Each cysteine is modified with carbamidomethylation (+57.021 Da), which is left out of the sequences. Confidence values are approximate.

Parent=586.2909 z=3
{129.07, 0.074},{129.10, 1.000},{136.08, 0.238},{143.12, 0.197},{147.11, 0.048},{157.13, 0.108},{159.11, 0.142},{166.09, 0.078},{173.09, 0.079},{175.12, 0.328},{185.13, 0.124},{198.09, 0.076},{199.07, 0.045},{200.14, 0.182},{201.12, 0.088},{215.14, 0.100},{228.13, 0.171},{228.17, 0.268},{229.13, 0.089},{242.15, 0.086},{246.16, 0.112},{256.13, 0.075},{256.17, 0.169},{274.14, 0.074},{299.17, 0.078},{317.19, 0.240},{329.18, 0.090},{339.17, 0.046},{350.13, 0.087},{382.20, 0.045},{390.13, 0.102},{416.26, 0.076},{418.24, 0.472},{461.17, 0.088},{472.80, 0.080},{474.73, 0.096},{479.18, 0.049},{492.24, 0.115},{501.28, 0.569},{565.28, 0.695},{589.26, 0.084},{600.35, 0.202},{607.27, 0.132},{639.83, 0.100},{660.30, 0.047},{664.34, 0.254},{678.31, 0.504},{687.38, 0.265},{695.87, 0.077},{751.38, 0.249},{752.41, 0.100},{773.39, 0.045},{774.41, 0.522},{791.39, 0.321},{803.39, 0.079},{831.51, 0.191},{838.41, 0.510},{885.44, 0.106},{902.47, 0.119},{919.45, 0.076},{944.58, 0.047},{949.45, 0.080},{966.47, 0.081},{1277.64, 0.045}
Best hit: AKEYDALQSSVM[+15.9949]TAAR [0.99]
Mods: oxidation on M12 | Calculated monoisotopic mass: 1755.8461 Da | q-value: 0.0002 | Measured neutral mass: 1755.851 Da
Assigned peaks:
  136.08 immonium Y
  157.13 int. AL-CO
  173.09 int. TA
  175.12 y1
  185.13 int. AL
  200.14 b2
  229.13 y2-NH3
  242.15 int. LQ
  246.16 y2
  274.14 y5-H2O++
  317.19 y3
  329.18 b3
  350.13 int. YDA
  418.24 y4
  474.73 y9-H2O++
  479.18 int. EYDA
  492.24 b4
  501.28 y5-CH4SO
  565.28 y5
  589.26 b5-H2O
  600.35 y6-CH4SO
  607.27 b5
  660.30 b6-H2O
  664.34 y6
  678.31 b6
  687.38 y7-CH4SO
  751.38 y7
  773.39 b7-H2O
  774.41 y8-CH4SO
  791.39 b7
  838.41 y8
  902.47 y9-CH4SO
  919.45 b8
  966.47 y9

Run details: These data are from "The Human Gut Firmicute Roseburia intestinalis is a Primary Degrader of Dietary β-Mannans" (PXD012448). The sample was obtained from Roseburia intestinalis L1-82. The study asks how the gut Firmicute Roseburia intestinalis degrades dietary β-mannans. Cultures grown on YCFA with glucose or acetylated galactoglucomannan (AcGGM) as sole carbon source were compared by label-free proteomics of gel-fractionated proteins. Conditions of this sample: strain: L1-82; genome: PRJNA30005; medium: YCFA with 0.5% acetylated galactoglucomannan; time: mid-exponential phase. Enzymatic digestion was performed using trypsin. The fragmentation method was HCD, and the measurements were made on Q Exactive.